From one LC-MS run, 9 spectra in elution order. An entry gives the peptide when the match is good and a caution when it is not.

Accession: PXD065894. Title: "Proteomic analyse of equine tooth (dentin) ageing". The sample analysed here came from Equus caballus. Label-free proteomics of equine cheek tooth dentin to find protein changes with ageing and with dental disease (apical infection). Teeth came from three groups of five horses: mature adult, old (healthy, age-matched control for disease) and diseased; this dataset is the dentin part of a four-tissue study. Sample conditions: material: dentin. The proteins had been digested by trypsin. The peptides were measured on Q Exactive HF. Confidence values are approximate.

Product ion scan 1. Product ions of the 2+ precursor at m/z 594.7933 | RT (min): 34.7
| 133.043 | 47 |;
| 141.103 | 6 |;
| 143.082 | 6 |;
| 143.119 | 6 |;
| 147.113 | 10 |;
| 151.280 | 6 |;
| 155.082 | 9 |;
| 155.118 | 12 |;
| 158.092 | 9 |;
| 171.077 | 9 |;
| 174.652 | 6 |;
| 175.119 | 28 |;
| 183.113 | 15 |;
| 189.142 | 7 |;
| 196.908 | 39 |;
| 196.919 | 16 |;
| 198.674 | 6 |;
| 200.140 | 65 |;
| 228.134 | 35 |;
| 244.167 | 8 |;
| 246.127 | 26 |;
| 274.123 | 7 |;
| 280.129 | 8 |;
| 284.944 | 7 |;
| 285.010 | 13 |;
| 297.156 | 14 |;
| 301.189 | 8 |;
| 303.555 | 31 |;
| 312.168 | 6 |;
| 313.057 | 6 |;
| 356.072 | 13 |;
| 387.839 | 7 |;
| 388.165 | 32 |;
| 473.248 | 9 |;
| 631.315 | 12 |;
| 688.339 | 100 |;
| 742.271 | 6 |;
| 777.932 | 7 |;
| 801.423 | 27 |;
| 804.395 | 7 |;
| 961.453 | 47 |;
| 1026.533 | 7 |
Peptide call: NLC(cam)IGSASGPGR (99%)
Mass error: +0.3 ppm
Share of listed intensity explained: 62%
Ion assignments:
| 133.043 | 47 | immonium C(cam);
| 141.103 | 6 | ?;
| 143.082 | 6 | ?;
| 143.119 | 6 | ?;
| 147.113 | 10 | ?;
| 151.280 | 6 | ?;
| 155.082 | 9 | int GP;
| 155.118 | 12 | ?;
| 158.092 | 9 | y1-NH3;
| 171.077 | 9 | ?;
| 174.652 | 6 | ?;
| 175.119 | 28 | y1;
| 183.113 | 15 | ?;
| 189.142 | 7 | ?;
| 196.908 | 39 | ?;
| 196.919 | 16 | ?;
| 198.674 | 6 | ?;
| 200.140 | 65 | a2;
| 228.134 | 35 | b2;
| 244.167 | 8 | ?;
| 246.127 | 26 | int LC(cam)-CO;
| 274.123 | 7 | int LC(cam);
| 280.129 | 8 | ?;
| 284.944 | 7 | ?;
| 285.010 | 13 | ?;
| 297.156 | 14 | ?;
| 301.189 | 8 | ?;
| 303.555 | 31 | ?;
| 312.168 | 6 | y3-NH3;
| 313.057 | 6 | ?;
| 356.072 | 13 | ?;
| 387.839 | 7 | ?;
| 388.165 | 32 | b3;
| 473.248 | 9 | y5;
| 631.315 | 12 | y7;
| 688.339 | 100 | y8;
| 742.271 | 6 | ?;
| 777.932 | 7 | ?;
| 801.423 | 27 | y9;
| 804.395 | 7 | ?;
| 961.453 | 47 | y10;
| 1026.533 | 7 | ?

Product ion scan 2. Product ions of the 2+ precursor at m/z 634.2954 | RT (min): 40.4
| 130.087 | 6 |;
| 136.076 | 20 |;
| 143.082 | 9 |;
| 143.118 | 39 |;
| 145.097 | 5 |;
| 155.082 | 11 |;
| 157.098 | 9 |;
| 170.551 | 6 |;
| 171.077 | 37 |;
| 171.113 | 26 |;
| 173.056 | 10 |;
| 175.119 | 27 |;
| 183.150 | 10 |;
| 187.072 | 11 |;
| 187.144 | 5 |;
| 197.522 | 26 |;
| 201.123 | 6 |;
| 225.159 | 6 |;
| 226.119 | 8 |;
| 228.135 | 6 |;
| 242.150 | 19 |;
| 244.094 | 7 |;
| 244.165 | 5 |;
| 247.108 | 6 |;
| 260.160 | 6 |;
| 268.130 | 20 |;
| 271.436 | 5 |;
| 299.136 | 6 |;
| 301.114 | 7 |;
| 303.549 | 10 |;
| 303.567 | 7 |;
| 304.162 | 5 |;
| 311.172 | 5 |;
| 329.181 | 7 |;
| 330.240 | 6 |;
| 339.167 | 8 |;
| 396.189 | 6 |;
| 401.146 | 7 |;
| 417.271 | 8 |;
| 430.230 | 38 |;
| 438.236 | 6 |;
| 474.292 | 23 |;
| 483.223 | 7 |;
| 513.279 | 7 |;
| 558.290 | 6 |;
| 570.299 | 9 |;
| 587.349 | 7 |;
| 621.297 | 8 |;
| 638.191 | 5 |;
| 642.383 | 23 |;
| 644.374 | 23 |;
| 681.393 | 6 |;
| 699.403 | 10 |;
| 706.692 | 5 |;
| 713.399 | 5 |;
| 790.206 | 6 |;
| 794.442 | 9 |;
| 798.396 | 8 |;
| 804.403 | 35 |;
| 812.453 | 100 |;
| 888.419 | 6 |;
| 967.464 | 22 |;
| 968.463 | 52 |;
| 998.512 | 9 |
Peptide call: GDQYC(cam)GGLLER (99%)
Mass error: +7.9 ppm
Share of listed intensity explained: 18%
Ion assignments:
| 130.087 | 6 | ?;
| 136.076 | 20 | immonium Y;
| 143.082 | 9 | ?;
| 143.118 | 39 | ?;
| 145.097 | 5 | ?;
| 155.082 | 11 | ?;
| 157.098 | 9 | ?;
| 170.551 | 6 | ?;
| 171.077 | 37 | ?;
| 171.113 | 26 | ?;
| 173.056 | 10 | b2;
| 175.119 | 27 | y1;
| 183.150 | 10 | ?;
| 187.072 | 11 | ?;
| 187.144 | 5 | ?;
| 197.522 | 26 | ?;
| 201.123 | 6 | ?;
| 225.159 | 6 | ?;
| 226.119 | 8 | ?;
| 228.135 | 6 | ?;
| 242.150 | 19 | ?;
| 244.094 | 7 | ?;
| 244.165 | 5 | ?;
| 247.108 | 6 | ?;
| 260.160 | 6 | ?;
| 268.130 | 20 | ?;
| 271.436 | 5 | ?;
| 299.136 | 6 | ?;
| 301.114 | 7 | b3;
| 303.549 | 10 | ?;
| 303.567 | 7 | ?;
| 304.162 | 5 | y2;
| 311.172 | 5 | ?;
| 329.181 | 7 | ?;
| 330.240 | 6 | ?;
| 339.167 | 8 | ?;
| 396.189 | 6 | ?;
| 401.146 | 7 | ?;
| 417.271 | 8 | ?;
| 430.230 | 38 | ?;
| 438.236 | 6 | ?;
| 474.292 | 23 | ?;
| 483.223 | 7 | ?;
| 513.279 | 7 | ?;
| 558.290 | 6 | ?;
| 570.299 | 9 | ?;
| 587.349 | 7 | y5;
| 621.297 | 8 | ?;
| 638.191 | 5 | ?;
| 642.383 | 23 | ?;
| 644.374 | 23 | y6;
| 681.393 | 6 | ?;
| 699.403 | 10 | ?;
| 706.692 | 5 | ?;
| 713.399 | 5 | ?;
| 790.206 | 6 | ?;
| 794.442 | 9 | ?;
| 798.396 | 8 | ?;
| 804.403 | 35 | y7;
| 812.453 | 100 | ?;
| 888.419 | 6 | ?;
| 967.464 | 22 | y8;
| 968.463 | 52 | ?;
| 998.512 | 9 | ?

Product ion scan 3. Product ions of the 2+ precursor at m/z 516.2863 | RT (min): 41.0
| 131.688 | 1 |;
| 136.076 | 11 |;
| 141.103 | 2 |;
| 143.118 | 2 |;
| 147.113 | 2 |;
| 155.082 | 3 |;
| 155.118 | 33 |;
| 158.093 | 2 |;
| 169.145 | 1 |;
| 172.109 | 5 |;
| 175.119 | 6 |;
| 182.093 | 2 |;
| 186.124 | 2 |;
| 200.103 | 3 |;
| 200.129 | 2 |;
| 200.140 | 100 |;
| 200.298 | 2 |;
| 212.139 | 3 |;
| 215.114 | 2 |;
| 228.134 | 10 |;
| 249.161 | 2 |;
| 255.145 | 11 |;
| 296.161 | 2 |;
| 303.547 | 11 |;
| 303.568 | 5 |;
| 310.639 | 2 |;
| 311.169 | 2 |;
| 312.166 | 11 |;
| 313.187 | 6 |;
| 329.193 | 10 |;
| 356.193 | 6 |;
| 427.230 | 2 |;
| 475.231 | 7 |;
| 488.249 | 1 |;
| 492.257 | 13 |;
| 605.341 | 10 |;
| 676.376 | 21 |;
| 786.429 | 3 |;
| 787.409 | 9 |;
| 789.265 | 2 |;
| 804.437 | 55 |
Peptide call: (cam)-GIQALYGPR (70%)
Ion assignments:
| 131.688 | 1 | ?;
| 136.076 | 11 | immonium Y;
| 141.103 | 2 | ?;
| 143.118 | 2 | ?;
| 147.113 | 2 | ?;
| 155.082 | 3 | int GP;
| 155.118 | 33 | ?;
| 158.093 | 2 | y1-NH3;
| 169.145 | 1 | ?;
| 172.109 | 5 | int QA-CO;
| 175.119 | 6 | y1;
| 182.093 | 2 | ?;
| 186.124 | 2 | ?;
| 200.103 | 3 | int QA;
| 200.129 | 2 | ?;
| 200.140 | 100 | a2;
| 200.298 | 2 | ?;
| 212.139 | 3 | ?;
| 215.114 | 2 | ?;
| 228.134 | 10 | b2;
| 249.161 | 2 | ?;
| 255.145 | 11 | y2-NH3;
| 296.161 | 2 | ?;
| 303.547 | 11 | ?;
| 303.568 | 5 | ?;
| 310.639 | 2 | ?;
| 311.169 | 2 | ?;
| 312.166 | 11 | y3-NH3;
| 313.187 | 6 | int IQA;
| 329.193 | 10 | y3;
| 356.193 | 6 | b3;
| 427.230 | 2 | b4;
| 475.231 | 7 | y4-NH3;
| 488.249 | 1 | ?;
| 492.257 | 13 | y4;
| 605.341 | 10 | y5;
| 676.376 | 21 | y6;
| 786.429 | 3 | ?;
| 787.409 | 9 | y7-NH3;
| 789.265 | 2 | ?;
| 804.437 | 55 | y7

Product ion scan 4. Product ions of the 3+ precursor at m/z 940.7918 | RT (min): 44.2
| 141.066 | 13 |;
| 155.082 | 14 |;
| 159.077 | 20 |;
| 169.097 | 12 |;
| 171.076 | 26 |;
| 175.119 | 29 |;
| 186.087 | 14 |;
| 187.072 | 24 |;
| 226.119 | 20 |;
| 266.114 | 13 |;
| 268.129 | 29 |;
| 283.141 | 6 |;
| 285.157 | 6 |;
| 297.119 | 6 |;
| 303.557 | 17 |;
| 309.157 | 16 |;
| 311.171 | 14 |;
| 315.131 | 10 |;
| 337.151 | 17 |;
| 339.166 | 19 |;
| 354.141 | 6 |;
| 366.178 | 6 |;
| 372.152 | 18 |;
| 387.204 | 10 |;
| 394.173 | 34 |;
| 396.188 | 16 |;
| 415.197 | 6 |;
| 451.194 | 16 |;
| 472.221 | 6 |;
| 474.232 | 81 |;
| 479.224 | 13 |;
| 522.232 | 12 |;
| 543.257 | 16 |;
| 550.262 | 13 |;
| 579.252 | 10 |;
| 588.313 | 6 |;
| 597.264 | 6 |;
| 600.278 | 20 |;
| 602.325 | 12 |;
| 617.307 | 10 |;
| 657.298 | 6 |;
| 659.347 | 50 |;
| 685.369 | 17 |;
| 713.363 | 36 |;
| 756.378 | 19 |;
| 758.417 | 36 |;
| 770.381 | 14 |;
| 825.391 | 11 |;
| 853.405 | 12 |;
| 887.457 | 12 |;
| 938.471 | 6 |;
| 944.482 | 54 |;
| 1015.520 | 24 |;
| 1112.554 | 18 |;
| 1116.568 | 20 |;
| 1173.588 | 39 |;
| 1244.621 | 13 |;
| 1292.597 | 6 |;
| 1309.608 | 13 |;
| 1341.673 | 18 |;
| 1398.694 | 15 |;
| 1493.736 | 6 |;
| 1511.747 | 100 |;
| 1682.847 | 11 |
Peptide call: GEQGPAGPP(ox)GFQGLP(ox)GPAGTAGEVGKP(ox)GER (70%)
Ion assignments:
| 141.066 | 13 | ?;
| 155.082 | 14 | int GP;
| 159.077 | 20 | a2;
| 169.097 | 12 | int PA;
| 171.076 | 26 | int P(ox)G;
| 175.119 | 29 | y1;
| 186.087 | 14 | int QG;
| 187.072 | 24 | b2;
| 226.119 | 20 | int GPA;
| 266.114 | 13 | ?;
| 268.129 | 29 | int GPP(ox);
| 283.141 | 6 | int QGP;
| 285.157 | 6 | ?;
| 297.119 | 6 | b3-H2O;
| 303.557 | 17 | ?;
| 309.157 | 16 | ?;
| 311.171 | 14 | ?;
| 315.131 | 10 | b3;
| 337.151 | 17 | ?;
| 339.166 | 19 | int AGPP(ox);
| 354.141 | 6 | b4-H2O;
| 366.178 | 6 | ?;
| 372.152 | 18 | b4;
| 387.204 | 10 | ?;
| 394.173 | 34 | ?;
| 396.188 | 16 | int P(ox)GPAG;
| 415.197 | 6 | int PP(ox)GF;
| 451.194 | 16 | b5-H2O;
| 472.221 | 6 | ?;
| 474.232 | 81 | y4;
| 479.224 | 13 | ?;
| 522.232 | 12 | b6-H2O;
| 543.257 | 16 | int PP(ox)GFQ;
| 550.262 | 13 | ?;
| 579.252 | 10 | b7-H2O;
| 588.313 | 6 | ?;
| 597.264 | 6 | b7;
| 600.278 | 20 | int PP(ox)GFQG;
| 602.325 | 12 | y5;
| 617.307 | 10 | ?;
| 657.298 | 6 | ?;
| 659.347 | 50 | y6;
| 685.369 | 17 | ?;
| 713.363 | 36 | ?;
| 756.378 | 19 | y16^2;
| 758.417 | 36 | y7;
| 770.381 | 14 | ?;
| 825.391 | 11 | ?;
| 853.405 | 12 | ?;
| 887.457 | 12 | y8;
| 938.471 | 6 | ?;
| 944.482 | 54 | y9;
| 1015.520 | 24 | y10;
| 1112.554 | 18 | y23^2;
| 1116.568 | 20 | y11;
| 1173.588 | 39 | y12;
| 1244.621 | 13 | y13;
| 1292.597 | 6 | b14-NH3;
| 1309.608 | 13 | b14;
| 1341.673 | 18 | y14;
| 1398.694 | 15 | y15;
| 1493.736 | 6 | y16-H2O;
| 1511.747 | 100 | y16;
| 1682.847 | 11 | ?

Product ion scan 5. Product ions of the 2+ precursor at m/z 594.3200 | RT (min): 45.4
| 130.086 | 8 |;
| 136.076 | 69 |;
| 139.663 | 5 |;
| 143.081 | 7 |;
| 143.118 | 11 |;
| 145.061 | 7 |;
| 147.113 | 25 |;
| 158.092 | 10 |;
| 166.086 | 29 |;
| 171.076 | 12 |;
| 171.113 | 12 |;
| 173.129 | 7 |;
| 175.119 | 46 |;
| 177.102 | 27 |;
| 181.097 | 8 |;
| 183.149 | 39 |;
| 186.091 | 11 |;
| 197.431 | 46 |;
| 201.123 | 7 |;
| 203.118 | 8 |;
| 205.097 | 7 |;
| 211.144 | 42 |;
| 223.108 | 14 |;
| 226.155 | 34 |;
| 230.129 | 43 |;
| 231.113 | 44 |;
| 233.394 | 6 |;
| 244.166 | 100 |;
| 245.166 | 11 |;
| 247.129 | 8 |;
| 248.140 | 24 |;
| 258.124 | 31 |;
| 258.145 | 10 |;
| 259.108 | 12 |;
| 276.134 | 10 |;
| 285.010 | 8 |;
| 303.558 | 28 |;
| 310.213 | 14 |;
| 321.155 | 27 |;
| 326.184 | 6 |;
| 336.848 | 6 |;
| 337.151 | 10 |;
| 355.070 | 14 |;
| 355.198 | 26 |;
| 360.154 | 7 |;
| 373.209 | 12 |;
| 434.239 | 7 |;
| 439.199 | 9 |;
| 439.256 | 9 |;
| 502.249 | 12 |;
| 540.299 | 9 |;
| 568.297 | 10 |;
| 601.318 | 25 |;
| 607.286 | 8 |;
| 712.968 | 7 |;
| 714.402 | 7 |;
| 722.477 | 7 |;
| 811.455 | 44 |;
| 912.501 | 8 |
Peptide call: QFTPLVEEPK (99%)
Mass error: +1.7 ppm
Share of listed intensity explained: 38%
Ion assignments:
| 130.086 | 8 | y1-NH3;
| 136.076 | 69 | ?;
| 139.663 | 5 | ?;
| 143.081 | 7 | ?;
| 143.118 | 11 | ?;
| 145.061 | 7 | ?;
| 147.113 | 25 | y1;
| 158.092 | 10 | ?;
| 166.086 | 29 | ?;
| 171.076 | 12 | ?;
| 171.113 | 12 | ?;
| 173.129 | 7 | ?;
| 175.119 | 46 | ?;
| 177.102 | 27 | ?;
| 181.097 | 8 | ?;
| 183.149 | 39 | ?;
| 186.091 | 11 | ?;
| 197.431 | 46 | ?;
| 201.123 | 7 | ?;
| 203.118 | 8 | ?;
| 205.097 | 7 | ?;
| 211.144 | 42 | ?;
| 223.108 | 14 | ?;
| 226.155 | 34 | y2-H2O;
| 230.129 | 43 | ?;
| 231.113 | 44 | ?;
| 233.394 | 6 | ?;
| 244.166 | 100 | y2;
| 245.166 | 11 | ?;
| 247.129 | 8 | ?;
| 248.140 | 24 | a2;
| 258.124 | 31 | b2-H2O;
| 258.145 | 10 | ?;
| 259.108 | 12 | b2-NH3;
| 276.134 | 10 | b2;
| 285.010 | 8 | ?;
| 303.558 | 28 | ?;
| 310.213 | 14 | int PLV;
| 321.155 | 27 | ?;
| 326.184 | 6 | ?;
| 336.848 | 6 | ?;
| 337.151 | 10 | ?;
| 355.070 | 14 | ?;
| 355.198 | 26 | y3-H2O;
| 360.154 | 7 | b3-NH3;
| 373.209 | 12 | y3;
| 434.239 | 7 | ?;
| 439.199 | 9 | ?;
| 439.256 | 9 | int PLVE;
| 502.249 | 12 | y4;
| 540.299 | 9 | ?;
| 568.297 | 10 | int PLVEE;
| 601.318 | 25 | y5;
| 607.286 | 8 | ?;
| 712.968 | 7 | ?;
| 714.402 | 7 | y6;
| 722.477 | 7 | ?;
| 811.455 | 44 | y7;
| 912.501 | 8 | y8

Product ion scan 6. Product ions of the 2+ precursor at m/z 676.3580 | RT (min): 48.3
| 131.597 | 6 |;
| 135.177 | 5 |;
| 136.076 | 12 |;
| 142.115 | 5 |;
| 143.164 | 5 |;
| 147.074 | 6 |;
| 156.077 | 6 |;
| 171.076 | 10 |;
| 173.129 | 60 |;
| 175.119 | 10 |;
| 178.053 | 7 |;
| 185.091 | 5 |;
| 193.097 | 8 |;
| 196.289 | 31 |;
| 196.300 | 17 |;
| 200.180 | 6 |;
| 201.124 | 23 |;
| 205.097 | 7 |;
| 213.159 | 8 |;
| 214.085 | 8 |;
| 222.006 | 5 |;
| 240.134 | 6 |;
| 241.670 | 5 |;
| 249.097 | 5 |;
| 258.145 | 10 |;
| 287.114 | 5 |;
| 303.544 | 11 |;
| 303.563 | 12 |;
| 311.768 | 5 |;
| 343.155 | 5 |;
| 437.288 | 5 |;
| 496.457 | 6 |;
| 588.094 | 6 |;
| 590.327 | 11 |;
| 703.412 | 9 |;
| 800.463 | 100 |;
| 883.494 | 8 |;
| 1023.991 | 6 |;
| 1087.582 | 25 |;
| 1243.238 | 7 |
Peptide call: TVGFM(ox)PLSTQVR (99%)
Mass error: +3.6 ppm
Share of listed intensity explained: 48%
Ion assignments:
| 131.597 | 6 | ?;
| 135.177 | 5 | ?;
| 136.076 | 12 | ?;
| 142.115 | 5 | ?;
| 143.164 | 5 | ?;
| 147.074 | 6 | ?;
| 156.077 | 6 | ?;
| 171.076 | 10 | ?;
| 173.129 | 60 | a2;
| 175.119 | 10 | y1;
| 178.053 | 7 | ?;
| 185.091 | 5 | ?;
| 193.097 | 8 | ?;
| 196.289 | 31 | ?;
| 196.300 | 17 | ?;
| 200.180 | 6 | ?;
| 201.124 | 23 | b2;
| 205.097 | 7 | int GF;
| 213.159 | 8 | ?;
| 214.085 | 8 | ?;
| 222.006 | 5 | ?;
| 240.134 | 6 | b3-H2O;
| 241.670 | 5 | ?;
| 249.097 | 5 | ?;
| 258.145 | 10 | b3;
| 287.114 | 5 | ?;
| 303.544 | 11 | ?;
| 303.563 | 12 | ?;
| 311.768 | 5 | ?;
| 343.155 | 5 | ?;
| 437.288 | 5 | ?;
| 496.457 | 6 | ?;
| 588.094 | 6 | ?;
| 590.327 | 11 | y5;
| 703.412 | 9 | y6;
| 800.463 | 100 | y7;
| 883.494 | 8 | ?;
| 1023.991 | 6 | ?;
| 1087.582 | 25 | ?;
| 1243.238 | 7 | ?

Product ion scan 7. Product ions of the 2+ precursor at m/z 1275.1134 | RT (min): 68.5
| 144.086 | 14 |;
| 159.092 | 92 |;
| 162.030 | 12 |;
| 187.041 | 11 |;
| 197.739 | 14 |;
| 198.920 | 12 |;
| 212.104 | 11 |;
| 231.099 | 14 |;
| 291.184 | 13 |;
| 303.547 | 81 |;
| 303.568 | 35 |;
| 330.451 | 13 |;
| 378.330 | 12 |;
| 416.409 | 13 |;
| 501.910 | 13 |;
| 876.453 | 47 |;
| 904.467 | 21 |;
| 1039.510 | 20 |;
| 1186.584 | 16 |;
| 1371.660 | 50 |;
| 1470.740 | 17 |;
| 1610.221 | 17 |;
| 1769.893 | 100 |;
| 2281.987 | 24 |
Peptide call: TEWFTNPTTVNAFYSASTNQIR selected as M+1 (90%)
Share of listed intensity explained: 55%
Ion assignments:
| 144.086 | 14 | ?;
| 159.092 | 92 | immonium W;
| 162.030 | 12 | ?;
| 187.041 | 11 | ?;
| 197.739 | 14 | ?;
| 198.920 | 12 | ?;
| 212.104 | 11 | int NP;
| 231.099 | 14 | b2;
| 291.184 | 13 | ?;
| 303.547 | 81 | ?;
| 303.568 | 35 | ?;
| 330.451 | 13 | ?;
| 378.330 | 12 | ?;
| 416.409 | 13 | ?;
| 501.910 | 13 | ?;
| 876.453 | 47 | y8;
| 904.467 | 21 | ?;
| 1039.510 | 20 | y9;
| 1186.584 | 16 | y10;
| 1371.660 | 50 | y12;
| 1470.740 | 17 | y13;
| 1610.221 | 17 | ?;
| 1769.893 | 100 | y16;
| 2281.987 | 24 | ?

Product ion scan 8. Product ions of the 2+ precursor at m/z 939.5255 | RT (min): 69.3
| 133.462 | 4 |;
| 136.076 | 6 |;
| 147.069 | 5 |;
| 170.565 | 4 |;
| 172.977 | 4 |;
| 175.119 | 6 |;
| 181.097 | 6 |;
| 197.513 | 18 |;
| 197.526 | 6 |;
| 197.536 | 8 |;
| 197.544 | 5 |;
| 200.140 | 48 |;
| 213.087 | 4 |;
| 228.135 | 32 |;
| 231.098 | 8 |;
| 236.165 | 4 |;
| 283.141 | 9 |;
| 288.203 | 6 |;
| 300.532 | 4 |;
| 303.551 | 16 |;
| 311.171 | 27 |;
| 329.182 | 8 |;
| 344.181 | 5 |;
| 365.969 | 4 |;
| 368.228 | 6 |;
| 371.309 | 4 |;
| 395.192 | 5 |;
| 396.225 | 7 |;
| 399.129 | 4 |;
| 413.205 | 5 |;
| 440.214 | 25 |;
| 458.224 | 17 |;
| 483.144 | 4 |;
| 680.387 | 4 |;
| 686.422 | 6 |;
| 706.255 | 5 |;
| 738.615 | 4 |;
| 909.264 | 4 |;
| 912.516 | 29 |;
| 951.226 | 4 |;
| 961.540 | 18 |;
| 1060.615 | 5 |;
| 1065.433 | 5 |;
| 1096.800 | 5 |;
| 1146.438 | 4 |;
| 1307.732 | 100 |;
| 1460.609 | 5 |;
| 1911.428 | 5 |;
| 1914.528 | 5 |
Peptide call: (cam)-GLTEIPANLPEGIVEIR (75%)
Ion assignments:
| 133.462 | 4 | ?;
| 136.076 | 6 | ?;
| 147.069 | 5 | ?;
| 170.565 | 4 | ?;
| 172.977 | 4 | ?;
| 175.119 | 6 | y1;
| 181.097 | 6 | ?;
| 197.513 | 18 | ?;
| 197.526 | 6 | ?;
| 197.536 | 8 | ?;
| 197.544 | 5 | ?;
| 200.140 | 48 | a2;
| 213.087 | 4 | int TE-H2O;
| 228.135 | 32 | b2;
| 231.098 | 8 | int TE;
| 236.165 | 4 | ?;
| 283.141 | 9 | int PAN;
| 288.203 | 6 | y2;
| 300.532 | 4 | ?;
| 303.551 | 16 | ?;
| 311.171 | 27 | b3-H2O;
| 329.182 | 8 | b3;
| 344.181 | 5 | int LTE;
| 365.969 | 4 | ?;
| 368.228 | 6 | ?;
| 371.309 | 4 | ?;
| 395.192 | 5 | ?;
| 396.225 | 7 | int IPAN;
| 399.129 | 4 | ?;
| 413.205 | 5 | ?;
| 440.214 | 25 | b4-H2O;
| 458.224 | 17 | b4;
| 483.144 | 4 | ?;
| 680.387 | 4 | ?;
| 686.422 | 6 | y6;
| 706.255 | 5 | ?;
| 738.615 | 4 | ?;
| 909.264 | 4 | ?;
| 912.516 | 29 | y8;
| 951.226 | 4 | ?;
| 961.540 | 18 | ?;
| 1060.615 | 5 | ?;
| 1065.433 | 5 | ?;
| 1096.800 | 5 | ?;
| 1146.438 | 4 | ?;
| 1307.732 | 100 | y12;
| 1460.609 | 5 | ?;
| 1911.428 | 5 | ?;
| 1914.528 | 5 | ?

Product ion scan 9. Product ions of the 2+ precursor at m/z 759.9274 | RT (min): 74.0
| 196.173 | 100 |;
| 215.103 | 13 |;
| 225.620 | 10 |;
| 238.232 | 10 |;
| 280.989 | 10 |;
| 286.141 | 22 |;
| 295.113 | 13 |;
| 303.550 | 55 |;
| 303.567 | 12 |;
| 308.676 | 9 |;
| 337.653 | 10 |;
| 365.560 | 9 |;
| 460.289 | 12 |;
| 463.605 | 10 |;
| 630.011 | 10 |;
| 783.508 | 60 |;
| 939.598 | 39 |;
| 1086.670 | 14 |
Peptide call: GDLM(ox)FGVPIITLAR (90%)
Mass error: +8.3 ppm
Share of listed intensity explained: 35%
Ion assignments:
| 196.173 | 100 | ?;
| 215.103 | 13 | ?;
| 225.620 | 10 | ?;
| 238.232 | 10 | ?;
| 280.989 | 10 | ?;
| 286.141 | 22 | b3;
| 295.113 | 13 | ?;
| 303.550 | 55 | ?;
| 303.567 | 12 | ?;
| 308.676 | 9 | ?;
| 337.653 | 10 | ?;
| 365.560 | 9 | ?;
| 460.289 | 12 | y4;
| 463.605 | 10 | ?;
| 630.011 | 10 | ?;
| 783.508 | 60 | y7;
| 939.598 | 39 | y9;
| 1086.670 | 14 | y10